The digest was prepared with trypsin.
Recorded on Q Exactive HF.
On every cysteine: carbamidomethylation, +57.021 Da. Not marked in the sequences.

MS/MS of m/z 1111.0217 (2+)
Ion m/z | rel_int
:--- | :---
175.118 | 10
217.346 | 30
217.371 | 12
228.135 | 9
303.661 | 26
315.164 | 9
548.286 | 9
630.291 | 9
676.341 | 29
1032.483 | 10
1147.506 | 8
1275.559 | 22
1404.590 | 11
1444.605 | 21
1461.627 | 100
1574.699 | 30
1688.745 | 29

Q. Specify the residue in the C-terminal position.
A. R (arginine).

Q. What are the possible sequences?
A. LNSAFNIGEQDNNQGAELMR
Confidence: near certain
Could also be: -

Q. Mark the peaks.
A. 175.118: y1 +R, 548.286: y4 +ELM, 676.341: y6 +GA, 1032.483: y9 +NNQ, 1147.506: y10 +D, 1275.559: y11 +Q, 1404.590: y12 +E, 1461.627: y13 +G, 1574.699: y14 +I, 1688.745: y15 +N, 228.135: b2 +LN, 315.164: b3 +S, 1444.605: y13-NH3, 630.291: b6-NH3

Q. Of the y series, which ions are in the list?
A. y1, y4, y6, y9, y10, y11, y12, y13, y14 and y15.